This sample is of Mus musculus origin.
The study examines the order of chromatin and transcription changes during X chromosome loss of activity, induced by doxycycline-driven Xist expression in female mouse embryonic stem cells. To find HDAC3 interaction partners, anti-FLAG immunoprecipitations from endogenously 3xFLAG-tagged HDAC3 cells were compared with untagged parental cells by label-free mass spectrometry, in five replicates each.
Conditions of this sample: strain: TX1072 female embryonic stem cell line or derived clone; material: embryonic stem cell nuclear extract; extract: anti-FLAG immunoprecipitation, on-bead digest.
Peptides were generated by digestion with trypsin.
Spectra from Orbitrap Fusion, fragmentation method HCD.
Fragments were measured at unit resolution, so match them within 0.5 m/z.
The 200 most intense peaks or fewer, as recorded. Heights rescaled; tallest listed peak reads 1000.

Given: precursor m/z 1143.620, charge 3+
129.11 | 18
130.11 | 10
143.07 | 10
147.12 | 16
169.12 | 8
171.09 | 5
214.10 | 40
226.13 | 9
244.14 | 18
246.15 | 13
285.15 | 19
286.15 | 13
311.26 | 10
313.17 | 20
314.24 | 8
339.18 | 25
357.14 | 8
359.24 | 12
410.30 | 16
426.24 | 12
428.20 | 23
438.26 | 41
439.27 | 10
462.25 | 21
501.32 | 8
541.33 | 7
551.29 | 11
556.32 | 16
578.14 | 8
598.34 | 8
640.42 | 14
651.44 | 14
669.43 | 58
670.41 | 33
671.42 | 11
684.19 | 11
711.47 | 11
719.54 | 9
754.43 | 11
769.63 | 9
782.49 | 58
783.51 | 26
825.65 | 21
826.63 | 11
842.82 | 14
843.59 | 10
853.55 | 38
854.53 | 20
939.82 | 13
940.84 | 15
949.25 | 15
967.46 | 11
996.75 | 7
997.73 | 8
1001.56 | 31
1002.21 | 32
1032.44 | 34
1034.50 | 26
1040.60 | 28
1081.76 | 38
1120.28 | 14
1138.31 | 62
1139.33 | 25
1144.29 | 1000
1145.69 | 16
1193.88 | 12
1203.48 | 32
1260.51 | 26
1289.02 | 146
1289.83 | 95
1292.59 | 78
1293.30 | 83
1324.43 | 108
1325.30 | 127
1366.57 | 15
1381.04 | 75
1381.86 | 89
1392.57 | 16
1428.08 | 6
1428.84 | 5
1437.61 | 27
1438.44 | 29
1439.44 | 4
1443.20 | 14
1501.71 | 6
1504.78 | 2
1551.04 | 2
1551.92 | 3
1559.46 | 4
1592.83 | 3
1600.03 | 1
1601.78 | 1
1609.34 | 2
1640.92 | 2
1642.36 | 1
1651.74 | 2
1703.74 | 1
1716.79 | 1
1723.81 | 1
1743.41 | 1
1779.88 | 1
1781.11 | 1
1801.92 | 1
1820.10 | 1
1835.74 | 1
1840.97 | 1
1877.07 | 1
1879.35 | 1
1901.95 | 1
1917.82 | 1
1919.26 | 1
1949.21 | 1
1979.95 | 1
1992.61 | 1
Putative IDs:
  AAAVDKLLAGDEIVAINDVSLSGFRQEAICLVK (confidence 0.99)
Modified residues: none | Formula: C151H254N40O48S | Measured neutral mass: 3427.838 Da | Residues the ladder does not order: D11-E12, I16-D18, V19-R25, Q26-E27, A28-I29
Identified fragments: y1 +K at 147.12, y2 +V at 246.15, y3 +L at 359.24, y4 +C at 462.25, y15^2+ at 825.65, y18^2+ +IND at 996.75, y19^2+ +A at 1032.44, y20^2+ +V at 1081.76, y21^2+ +I at 1138.31, y23^2+ +DE at 1260.51, y24^2+ +G at 1289.02, y25^2+ +A at 1324.43, y26^2+ +L at 1381.04, y28^3+ +KL at 1001.56, y32^3+ at 1120.28, b2 +AA at 143.07, b3 +A at 214.10, b4 +V at 313.17, b5 +D at 428.20, b6 +K at 556.32, b7 +L at 669.43, b8 +L at 782.49, b9 +A at 853.55, b14^2+ at 684.19, b15^2+ +A at 719.54, b18 +IND at 1779.88, b25^3+ at 842.82, b27^2+ +QE at 1392.57, b31^2+ at 1592.83, y1-H2O at 129.11, y22-H2O^2+ at 1193.88, b5-H2O at 410.30, b7-H2O at 651.44, a8 at 754.43, b7 M+1 at 670.41, b8 M+1 at 783.51, b9 M+1 at 854.53